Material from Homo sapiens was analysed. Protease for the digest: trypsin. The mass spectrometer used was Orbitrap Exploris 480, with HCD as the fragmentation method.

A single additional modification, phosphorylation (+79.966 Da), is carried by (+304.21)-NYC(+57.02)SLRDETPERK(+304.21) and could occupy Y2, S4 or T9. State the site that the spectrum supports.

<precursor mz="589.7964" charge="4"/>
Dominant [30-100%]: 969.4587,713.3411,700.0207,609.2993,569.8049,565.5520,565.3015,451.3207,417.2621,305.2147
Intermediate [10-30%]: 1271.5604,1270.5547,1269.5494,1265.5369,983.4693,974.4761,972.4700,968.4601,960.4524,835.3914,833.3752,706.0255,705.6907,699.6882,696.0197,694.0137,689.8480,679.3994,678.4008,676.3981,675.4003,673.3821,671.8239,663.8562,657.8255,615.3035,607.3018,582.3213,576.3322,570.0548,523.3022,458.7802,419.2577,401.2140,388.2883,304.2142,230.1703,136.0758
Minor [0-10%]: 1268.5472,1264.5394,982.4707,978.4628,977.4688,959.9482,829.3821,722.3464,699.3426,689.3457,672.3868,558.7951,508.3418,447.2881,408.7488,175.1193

T9 is the modified position, so the peptide reads (+304.21)-NYC(+57.02)SLRDET(+79.97)PERK(+304.21). T9 accounts for b7++ at 607.3018, b8++ at 671.8239 and b4+ at 829.3821, which S4 cannot do. T9 accounts for b2+ at 582.3213, b7++ at 607.3018 and b8++ at 671.8239, which Y2 cannot do.

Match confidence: 99%
Ion assignments:
417.2621 y4++
713.3411 b9-H3PO4++
565.3015 p-H3PO4++++
565.5520 p-H3PO4++++ isotope
451.3207 y1+
305.2147 intact tag
969.4587 y12++
419.2577 b1+
607.3018 b7++
671.8239 b8++
523.3022 y6-H3PO4++
582.3213 b2+
136.0758 imm Y
304.2142 y2++
458.7802 y5-H3PO4++
960.4524 y12-H2O++
829.3821 b4+
408.7488 y4-NH3++
699.3426 y8-NH3++